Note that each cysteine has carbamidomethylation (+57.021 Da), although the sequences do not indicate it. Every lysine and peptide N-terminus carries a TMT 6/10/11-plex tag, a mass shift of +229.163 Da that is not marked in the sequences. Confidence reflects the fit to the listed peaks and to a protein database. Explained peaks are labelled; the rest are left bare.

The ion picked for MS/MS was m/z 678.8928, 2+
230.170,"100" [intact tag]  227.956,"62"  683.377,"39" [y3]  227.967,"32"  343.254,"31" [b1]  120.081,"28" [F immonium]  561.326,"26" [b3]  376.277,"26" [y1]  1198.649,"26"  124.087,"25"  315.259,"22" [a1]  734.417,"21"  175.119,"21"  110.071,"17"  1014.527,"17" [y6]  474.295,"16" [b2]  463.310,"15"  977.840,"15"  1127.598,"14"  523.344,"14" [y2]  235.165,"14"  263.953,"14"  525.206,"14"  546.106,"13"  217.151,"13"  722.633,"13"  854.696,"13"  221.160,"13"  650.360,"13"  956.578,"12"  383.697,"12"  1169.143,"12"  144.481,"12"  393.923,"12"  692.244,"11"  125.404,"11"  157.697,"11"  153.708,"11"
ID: IMSICFK (high, 98%)
PTMs: only the fixed ones; Chemical formula: C56[13C]8H107N11[15N]2O14S2; Theoretical neutral mass: 1355.7711 Da; Precursor mass error: -0.0 ppm; Share of listed intensity explained: 40%; Cleavages seen: 6 of 6; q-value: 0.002; Taxon: Drosophila melanogaster

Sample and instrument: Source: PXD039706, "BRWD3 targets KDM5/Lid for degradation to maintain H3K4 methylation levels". The sample was prepared from Drosophila melanogaster. Recorded for this sample: material: embryos; time: 18-24 h after egg laying; extract: anti-HA immunoprecipitation; mixed conditions: BRWD3-HA IP and Oregon-R control IP, 3 replicates each. Digestion protease: trypsin. MS/MS on Orbitrap Fusion, fragmentation by HCD.